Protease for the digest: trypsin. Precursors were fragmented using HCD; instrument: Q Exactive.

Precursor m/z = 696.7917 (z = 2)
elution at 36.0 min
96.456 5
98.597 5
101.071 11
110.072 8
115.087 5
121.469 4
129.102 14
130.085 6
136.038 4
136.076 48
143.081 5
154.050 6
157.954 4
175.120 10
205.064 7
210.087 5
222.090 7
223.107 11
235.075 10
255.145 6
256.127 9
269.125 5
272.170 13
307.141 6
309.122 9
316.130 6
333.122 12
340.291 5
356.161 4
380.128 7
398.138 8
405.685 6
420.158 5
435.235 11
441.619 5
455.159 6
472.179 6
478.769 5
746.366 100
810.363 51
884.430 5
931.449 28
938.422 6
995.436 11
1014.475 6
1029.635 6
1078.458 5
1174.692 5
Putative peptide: YSM[Oxidation]GQPM[Oxidation]MYPR
Reliability: 60%
Also possible: YSM[Oxidation]GQPMM[Oxidation]YPR [35%]
Assignments, taking the likeliest candidate:
| m/z | ion |
|---|---|
| 101.07 | Imm-Q |
| 136.08 | Imm-Y |
| 175.12 | y_1 |
| 223.11 | a_2 |
| 255.15 | y_2-NH3 |
| 272.17 | y_2 |
| 333.12 | internal M[Oxidation]GQ |
| 380.13 | b_3-H2O |
| 398.14 | b_3 |
| 405.69 | y_6^2 |
| 420.16 | internal SM[Oxidation]GQ |
| 435.24 | y_3 |
| 455.16 | b_4 |
| 746.37 | y_6-CH4SO |
| 810.36 | y_6 |
| 931.45 | y_8-CH4SO |
| 938.42 | y_7 |
| 995.44 | y_8 |